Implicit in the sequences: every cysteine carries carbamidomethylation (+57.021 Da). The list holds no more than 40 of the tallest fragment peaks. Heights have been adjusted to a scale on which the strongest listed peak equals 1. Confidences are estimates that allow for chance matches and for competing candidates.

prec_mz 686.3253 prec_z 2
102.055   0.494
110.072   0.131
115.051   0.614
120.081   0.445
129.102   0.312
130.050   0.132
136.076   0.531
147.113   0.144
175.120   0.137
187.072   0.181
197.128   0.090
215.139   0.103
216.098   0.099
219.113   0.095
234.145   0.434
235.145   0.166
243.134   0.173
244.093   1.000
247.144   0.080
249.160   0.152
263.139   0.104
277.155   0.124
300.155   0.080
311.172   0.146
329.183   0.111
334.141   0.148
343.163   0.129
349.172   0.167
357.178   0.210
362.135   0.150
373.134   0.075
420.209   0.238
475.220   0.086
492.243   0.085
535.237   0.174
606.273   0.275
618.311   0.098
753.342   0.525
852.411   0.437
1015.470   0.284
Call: GGELYVFADADSK (0.99)
Formula: C61H90N14O22
Theoretical neutral mass: 1370.6354 Da
Precursor mass error: +0.5 ppm
Intensity explained: 87%
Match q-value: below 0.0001
Protein: Glutamine--fructose-6-phosphate aminotransferase [isomerizing] (glmS, Q7WE36)
Protein positions: 542-554
Peak annotations:
102.055   0.494 (imm E)
110.072   0.131 (unknown)
115.051   0.614 (b2)
120.081   0.445 (imm F)
129.102   0.312 (y1-H2O)
130.050   0.132 (unknown)
136.076   0.531 (imm Y)
147.113   0.144 (y1)
175.120   0.137 (unknown)
187.072   0.181 (int. GE)
197.128   0.090 (unknown)
215.139   0.103 (int. EL-CO)
216.098   0.099 (a3)
219.113   0.095 (int. FA)
234.145   0.434 (y2)
235.145   0.166 (int. YV-CO)
243.134   0.173 (int. EL)
244.093   1.000 (b3)
247.144   0.080 (int. VF)
249.160   0.152 (int. LY-CO)
263.139   0.104 (int. YV)
277.155   0.124 (int. LY)
300.155   0.080 (int. GEL)
311.172   0.146 (unknown)
329.183   0.111 (a4)
334.141   0.148 (int. FAD)
343.163   0.129 (unknown)
349.172   0.167 (y3)
357.178   0.210 (b4)
362.135   0.150 (unknown)
373.134   0.075 (int. ADAD)
420.209   0.238 (y4)
475.220   0.086 (unknown)
492.243   0.085 (unknown)
535.237   0.174 (y5)
606.273   0.275 (y6)
618.311   0.098 (unknown)
753.342   0.525 (y7)
852.411   0.437 (y8)
1015.470   0.284 (y9)

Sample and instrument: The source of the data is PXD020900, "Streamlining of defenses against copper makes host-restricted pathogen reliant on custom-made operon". Biological source: Bordetella bronchiseptica. Recorded for this sample: material: cells; medium: Stainer-Scholte medium. Proteins were digested with trypsin. Recorded on Q Exactive.